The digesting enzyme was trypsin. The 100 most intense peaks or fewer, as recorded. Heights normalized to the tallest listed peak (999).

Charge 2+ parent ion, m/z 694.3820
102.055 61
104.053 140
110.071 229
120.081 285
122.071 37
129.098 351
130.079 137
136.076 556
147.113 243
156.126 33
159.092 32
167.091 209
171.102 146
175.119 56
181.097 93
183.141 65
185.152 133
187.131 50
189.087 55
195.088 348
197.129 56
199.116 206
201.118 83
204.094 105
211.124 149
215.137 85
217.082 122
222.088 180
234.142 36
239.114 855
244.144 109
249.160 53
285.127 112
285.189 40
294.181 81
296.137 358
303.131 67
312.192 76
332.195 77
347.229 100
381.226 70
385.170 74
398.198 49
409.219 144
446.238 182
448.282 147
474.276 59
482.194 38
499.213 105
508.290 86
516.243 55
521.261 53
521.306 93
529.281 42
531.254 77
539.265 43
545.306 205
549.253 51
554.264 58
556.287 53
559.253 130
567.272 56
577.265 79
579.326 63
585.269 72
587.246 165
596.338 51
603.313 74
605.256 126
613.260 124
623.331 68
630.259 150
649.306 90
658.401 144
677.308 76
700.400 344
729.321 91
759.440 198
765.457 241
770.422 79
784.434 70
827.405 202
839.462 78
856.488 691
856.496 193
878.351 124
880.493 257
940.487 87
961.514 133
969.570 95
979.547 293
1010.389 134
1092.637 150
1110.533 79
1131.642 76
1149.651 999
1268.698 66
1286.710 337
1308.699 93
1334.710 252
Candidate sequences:
#1 THGLVN[Deamidated]GFLTSLK, 99%
Modified residues: deamidation on N6; Formula: C63H102N16O19; Calculated mass: 1386.7507 Da; Precursor mass error: -0.9 ppm; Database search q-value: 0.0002; Observed mass: 1386.749 Da
Ions assigned: y1 147.113 | y3 347.229 | y4 448.282 | y7 765.457 | y9 979.547 | y10 1092.637 | y11 1149.651 | y12 1286.710 | b2 239.114 | b3 296.137 | b4 409.219 | b5 508.290 | b8 827.405 | b9 940.487 | y11-18 1131.642 | y12-18 1268.698 | a4 381.226 | imm. H 110.071 | imm. F 120.081